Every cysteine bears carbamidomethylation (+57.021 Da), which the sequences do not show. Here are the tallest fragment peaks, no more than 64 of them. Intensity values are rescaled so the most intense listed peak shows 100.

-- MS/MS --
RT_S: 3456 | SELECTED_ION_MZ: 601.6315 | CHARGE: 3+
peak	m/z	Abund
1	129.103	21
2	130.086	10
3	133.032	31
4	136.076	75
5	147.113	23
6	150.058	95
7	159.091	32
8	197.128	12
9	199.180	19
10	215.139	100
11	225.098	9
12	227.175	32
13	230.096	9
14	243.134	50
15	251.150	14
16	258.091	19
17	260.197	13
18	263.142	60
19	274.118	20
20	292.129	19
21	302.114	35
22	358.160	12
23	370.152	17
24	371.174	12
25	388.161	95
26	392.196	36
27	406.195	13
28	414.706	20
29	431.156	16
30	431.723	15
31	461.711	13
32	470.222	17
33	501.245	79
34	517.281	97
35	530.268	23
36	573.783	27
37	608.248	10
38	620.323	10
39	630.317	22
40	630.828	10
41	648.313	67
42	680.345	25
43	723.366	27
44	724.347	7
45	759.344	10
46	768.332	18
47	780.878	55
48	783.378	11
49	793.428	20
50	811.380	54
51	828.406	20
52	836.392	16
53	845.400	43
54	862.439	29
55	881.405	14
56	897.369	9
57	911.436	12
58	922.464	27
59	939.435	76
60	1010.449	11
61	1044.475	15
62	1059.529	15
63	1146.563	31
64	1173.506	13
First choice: IEDWLSHELYPCIK
ID confidence: confident
Mods: only the fixed ones; Precursor error: +1.0 ppm; Backbone bonds with an ion: 11 of 13; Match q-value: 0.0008; Protein: lysozyme (PSYICH_LOCUS11815, A0A9P0D9C3); Taxon: Psylliodes chrysocephalus; Precursor neutral mass: 1801.873 Da; Order not shown by the fragments: W4-L5, P11-C12
Ion assignments: 129.103 -> y1-H2O, 130.086 -> y1-NH3, 136.076 -> immonium Y, 147.113 -> y1, 159.091 -> immonium W, 215.139 -> a2, 225.098 -> int(SH), 230.096 -> int(PC-CO), 243.134 -> b2, 258.091 -> int(PC), 260.197 -> y2, 274.118 -> int(DW-CO), 302.114 -> int(DW), 358.160 -> b3, 371.174 -> int(PCI), 406.195 -> int(ELY), 431.156 -> int(EDW), 517.281 -> y4, 530.268 -> y8^2+, 573.783 -> y9^2+, 680.345 -> y5, 723.366 -> y11^2+, 780.878 -> y12^2+, 793.428 -> y6, 836.392 -> y13-H2O^2+, 845.400 -> y13^2+, 922.464 -> y7, 1010.449 -> b8, 1059.529 -> y8, 1146.563 -> y9

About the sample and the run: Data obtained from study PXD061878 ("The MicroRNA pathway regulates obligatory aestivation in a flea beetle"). Sampled organism(s): Psylliodes chrysocephalus. Sample conditions: material: whole body, adult females (pool of 4). Proteins were digested with trypsin. Precursors were fragmented using HCD; instrument: Q Exactive.